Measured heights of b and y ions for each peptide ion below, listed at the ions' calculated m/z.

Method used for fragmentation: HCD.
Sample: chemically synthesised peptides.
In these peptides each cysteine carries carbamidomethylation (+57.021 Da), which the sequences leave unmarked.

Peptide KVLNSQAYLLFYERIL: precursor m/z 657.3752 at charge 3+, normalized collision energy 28
> (132.102, 24) <y1+>
> (245.186, 10) <y2+>
> (335.698, 10) <b6++>
> (371.216, 10) <b7++>
> (420.734, 23) <y6++>
> (452.748, 12) <b8++>
> (509.290, 13) <b9++>
> (530.330, 33) <y4+>
> (565.832, 10) <b10++>
> (693.393, 84) <y5+>
> (741.425, 33) <b7+>
> (840.461, 100) <y6+>
> (863.470, 25) <b14++>
> (904.489, 50) <b8+>
> (953.545, 43) <y7+>
> (1017.573, 59) <b9+>
> (1130.657, 16) <b10+>

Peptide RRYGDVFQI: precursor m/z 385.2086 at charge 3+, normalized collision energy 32
> (132.102, 14) <y1+>
> (324.664, 100) <b5++>
> (374.198, 16) <b6++>
> (447.733, 11) <b7++>
> (511.762, 4) <b8++>
> (648.321, 2) <b5+>
> (747.390, 2) <b6+>

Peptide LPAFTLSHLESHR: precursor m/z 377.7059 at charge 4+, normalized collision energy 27
> (156.593, 3) <y2++>
> (175.119, 32) <y1+>
> (200.109, 11) <y3++>
> (211.144, 10) <b2+>
> (260.137, 12) <y6+++>
> (282.181, 7) <b3+>
> (289.147, 4) <y7+++>
> (312.178, 11) <y2+>
> (321.172, 8) <y5++>
> (389.701, 69) <y6++>
> (399.210, 50) <y3+>
> (409.547, 9) <y10+++>
> (433.217, 88) <y7++>
> (465.577, 24) <y12+++>
> (489.759, 48) <y8++>
> (528.253, 59) <y4+>
> (530.297, 8) <b5+>
> (540.283, 100) <y9++>
> (613.817, 59) <y10++>
> (641.337, 86) <y5+>
> (649.336, 37) <y11++>
> (778.395, 29) <y6+>
> (865.427, 41) <y7+>
> (978.512, 13) <y8+>
> (1079.559, 6) <y9+>

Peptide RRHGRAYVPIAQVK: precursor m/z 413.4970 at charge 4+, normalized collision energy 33
> (147.113, 100) <y1+>
> (246.181, 19) <y2+>
> (299.835, 9) <b7+++>
> (328.211, 7) <y6++>
> (332.858, 16) <b8+++>
> (365.209, 76) <b9+++>
> (374.240, 14) <y3+>
> (402.904, 33) <b10+++>
> (426.583, 30) <b11+++>
> (445.277, 13) <y4+>
> (449.249, 8) <b7++>
> (469.269, 11) <b12+++>
> (498.784, 42) <b8++>
> (558.361, 7) <y5+>
> (603.852, 29) <b10++>
> (639.371, 40) <b11++>
> (655.414, 8) <y6+>
> (703.400, 12) <b12++>

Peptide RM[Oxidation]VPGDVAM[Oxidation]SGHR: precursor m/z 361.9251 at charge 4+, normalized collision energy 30
> (152.576, 13) <b2++>
> (175.119, 53) <y1+>
> (302.137, 14) <y5++>
> (304.144, 82) <b2+>
> (312.178, 13) <y2+>
> (337.656, 21) <y6++>
> (369.199, 23) <y3+>
> (387.190, 12) <y7++>
> (403.212, 100) <b3+>
> (456.231, 79) <y4+>
> (473.214, 12) <y9++>
> (521.740, 6) <y10++>
> (557.286, 6) <b5+>
> (603.267, 26) <y5+>
> (672.313, 13) <b6+>
> (674.304, 45) <y6+>
> (773.372, 6) <y7+>
> (945.421, 9) <y9+>

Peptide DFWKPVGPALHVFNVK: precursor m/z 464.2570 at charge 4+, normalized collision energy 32
> (147.113, 18) <y1+>
> (246.181, 9) <y2+>
> (254.150, 15) <y4++>
> (263.103, 14) <b2+>
> (303.684, 1) <y5++>
> (337.668, 1) <b5++>
> (342.203, 10) <y9+++>
> (360.224, 9) <y3+>
> (372.214, 22) <y6++>
> (426.584, 8) <y12+++>
> (428.756, 9) <y7++>
> (449.182, 4) <b3+>
> (464.274, 25) <y8++>
> (469.282, 11) <y13+++>
> (507.293, 24) <y4+>
> (512.801, 33) <y9++>
> (531.308, 3) <y14+++>
> (541.311, 97) <y10++>
> (577.277, 1) <b4+>
> (580.331, 1) <y15+++>
> (590.846, 19) <y11++>
> (606.361, 26) <y5+>
> (624.830, 1) <b11++>
> (639.372, 100) <y12++>
> (674.330, 4) <b5+>
> (703.419, 4) <y13++>
> (743.420, 33) <y6+>
> (830.420, 1) <b7+>
> (856.504, 9) <y7+>
> (927.541, 7) <y8+>
> (1024.594, 9) <y9+>
> (1081.615, 26) <y10+>
> (1180.684, 3) <y11+>

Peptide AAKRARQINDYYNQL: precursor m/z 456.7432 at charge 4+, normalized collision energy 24
> (132.102, 24) <y1+>
> (143.081, 1) <b2+>
> (260.160, 2) <y2+>
> (337.205, 4) <b9+++>
> (375.548, 36) <b10+++>
> (429.902, 29) <b11+++>
> (484.257, 9) <b12+++>
> (505.304, 4) <b9++>
> (522.271, 39) <b13+++>
> (562.818, 58) <b10++>
> (564.957, 6) <b14+++>
> (644.349, 100) <b11++>
> (725.881, 55) <b12++>
> (782.903, 20) <b13++>

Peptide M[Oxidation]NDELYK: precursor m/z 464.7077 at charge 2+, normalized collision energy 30
> (147.113, 100) <y1+>
> (262.086, 14) <b2+>
> (310.176, 79) <y2+>
> (377.113, 4) <b3+>
> (423.260, 22) <y3+>
> (506.155, 12) <b4+>
> (552.303, 26) <y4+>
> (667.330, 44) <y5+>
> (781.373, 33) <y6+>